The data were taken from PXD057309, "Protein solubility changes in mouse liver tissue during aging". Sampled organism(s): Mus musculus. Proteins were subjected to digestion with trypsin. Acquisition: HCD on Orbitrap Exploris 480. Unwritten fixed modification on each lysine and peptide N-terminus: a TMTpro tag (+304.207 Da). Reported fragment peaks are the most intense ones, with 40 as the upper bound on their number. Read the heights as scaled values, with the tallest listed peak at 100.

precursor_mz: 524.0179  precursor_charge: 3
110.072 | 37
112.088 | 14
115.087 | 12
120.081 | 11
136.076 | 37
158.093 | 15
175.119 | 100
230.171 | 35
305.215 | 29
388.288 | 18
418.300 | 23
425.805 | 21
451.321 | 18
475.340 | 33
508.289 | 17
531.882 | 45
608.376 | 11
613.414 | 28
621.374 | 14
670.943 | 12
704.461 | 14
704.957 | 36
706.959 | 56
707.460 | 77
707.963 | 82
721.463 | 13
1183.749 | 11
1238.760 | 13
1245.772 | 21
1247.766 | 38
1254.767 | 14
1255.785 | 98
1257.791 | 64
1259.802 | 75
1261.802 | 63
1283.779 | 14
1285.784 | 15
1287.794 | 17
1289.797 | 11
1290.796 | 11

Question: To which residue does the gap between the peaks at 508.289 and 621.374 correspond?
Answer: Observed difference: 113.085. Matching residue: leucine or isoleucine (L/I). Residue mass: 113.084.

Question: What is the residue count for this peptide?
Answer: Length: 8 residues.

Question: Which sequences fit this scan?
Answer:
  IKVIYVAR	0.99

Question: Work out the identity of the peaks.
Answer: 175.119 is y1, 531.882 is b4++, 136.076 is immonium Y, 475.340 is b3++, 305.215 is tag ion, 613.414 is b5++, 418.300 is b1, 425.805 is b2++, 508.289 is y4, 158.093 is y1-NH3, 112.088 is immonium R-NH3, 621.374 is y5

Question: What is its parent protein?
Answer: Sulfotransferase 1A1 (Sult1a1, P52840), residues 119 to 126; number of other genes with the same peptide: 1.

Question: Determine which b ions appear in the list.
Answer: b1, b2, b3, b4 and b5.